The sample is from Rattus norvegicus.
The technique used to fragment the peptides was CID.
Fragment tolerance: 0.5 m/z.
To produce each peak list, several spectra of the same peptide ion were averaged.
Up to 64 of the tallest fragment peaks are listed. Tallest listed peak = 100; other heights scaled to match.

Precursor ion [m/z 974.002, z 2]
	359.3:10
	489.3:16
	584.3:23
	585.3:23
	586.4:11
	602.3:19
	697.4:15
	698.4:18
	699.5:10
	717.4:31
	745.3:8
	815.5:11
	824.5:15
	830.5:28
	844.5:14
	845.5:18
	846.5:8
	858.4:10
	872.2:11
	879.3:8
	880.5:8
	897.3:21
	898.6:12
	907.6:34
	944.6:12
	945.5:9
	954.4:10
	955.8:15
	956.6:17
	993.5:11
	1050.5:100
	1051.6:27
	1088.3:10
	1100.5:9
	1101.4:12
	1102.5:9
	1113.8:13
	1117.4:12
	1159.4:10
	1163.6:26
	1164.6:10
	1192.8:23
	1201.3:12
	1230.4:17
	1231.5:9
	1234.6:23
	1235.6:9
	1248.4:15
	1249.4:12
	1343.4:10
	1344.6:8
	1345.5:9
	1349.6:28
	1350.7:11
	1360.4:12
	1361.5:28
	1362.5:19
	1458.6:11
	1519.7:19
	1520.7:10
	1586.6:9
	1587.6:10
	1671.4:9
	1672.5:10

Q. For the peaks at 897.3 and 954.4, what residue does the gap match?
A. Subtraction gives 57.1, which matches the residue mass of glycine (G) (57.0).

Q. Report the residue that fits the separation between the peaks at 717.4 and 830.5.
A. Delta = 113.1; match: leucine or isoleucine (L/I) (residue mass 113.1).

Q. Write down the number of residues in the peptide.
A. It contains 17 residues.

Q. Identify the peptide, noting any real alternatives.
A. WLQGLDALGYLDLAENR 99%

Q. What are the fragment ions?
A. y4 (489.3), y5-H2O (584.3), y5-NH3 (585.3), y5-NH3 isotope (586.4), y5 (602.3), y6 (717.4), y15++ (824.5), y7 (830.5), b8-H2O (879.3), b8-NH3 (880.5), b8 (897.3), b9 (954.4), y8 (993.5), y9 (1050.5), y9 isotope (1051.6), b10-NH3 (1100.5), b10 (1117.4), y10 (1163.6), y10 isotope (1164.6), y11 (1234.6), y11 isotope (1235.6), b12 (1345.5), y12 (1349.6), y12 isotope (1350.7), b13 (1458.6), y14 (1519.7), y14 isotope (1520.7)

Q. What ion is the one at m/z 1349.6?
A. m/z: 1349.6 | Ion: y12 | Description: the last 12 residues (DALGYLDLAENR), charge 1+

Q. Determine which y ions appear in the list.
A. y4, y5, y6, y7, y8, y9, y10, y11, y12, y14 and y15.

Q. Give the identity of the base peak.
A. m/z 1050.5 represents y9, namely the last 9 residues (GYLDLAENR), charge 1+.